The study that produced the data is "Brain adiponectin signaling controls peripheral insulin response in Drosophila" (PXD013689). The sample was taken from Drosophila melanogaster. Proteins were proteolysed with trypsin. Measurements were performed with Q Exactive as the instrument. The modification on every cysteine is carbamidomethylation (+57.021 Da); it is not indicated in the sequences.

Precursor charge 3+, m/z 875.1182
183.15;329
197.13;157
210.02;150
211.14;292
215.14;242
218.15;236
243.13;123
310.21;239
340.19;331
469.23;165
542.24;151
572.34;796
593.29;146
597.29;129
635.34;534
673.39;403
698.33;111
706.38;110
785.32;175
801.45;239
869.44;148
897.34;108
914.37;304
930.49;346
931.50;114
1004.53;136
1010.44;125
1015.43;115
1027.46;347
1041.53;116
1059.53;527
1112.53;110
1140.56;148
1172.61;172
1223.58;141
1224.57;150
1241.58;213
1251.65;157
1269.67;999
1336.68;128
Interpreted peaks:
- y(2), 218.15
- y(6), 572.34
- y(7), 673.39
- y(8), 801.45
- y(9), 930.49
- y(10), 1059.53
- y(11), 1172.61
- y(12), 1269.67
- y(12)²⁺, 635.34
- b(2), 215.14
- b(11), 1241.58
- y(10)-H2O, 1041.53
- y(12)-H2O, 1251.65
- b(2)-H2O, 197.13
- b(3)-H2O, 310.21
- b(11)-H2O, 1223.58
- parent-NH3³⁺, 869.44
- int(IP-CO), 183.15
- int(IP), 211.14
- int(EL), 243.13
- int(IPE), 340.19
- int(EELP), 469.23
- int(PESID), 542.24
- int(PLEEQ), 597.29
- int(PLEEQT), 698.33
- b(11)-H2O isotope, 1224.57
Hits: {"ITIPESIDNEELPLEEQTPSAVAK": 0.90}
Modified residues: none; Chemical formula: C114H187N27O43; Calculated mass: 2622.3276 Da; Matched intensity: 77%; Backbone bonds with an ion: 10 of 23; Residues whose order the peaks leave open: I1-T2, I3-E11, P19-V22, A23-K24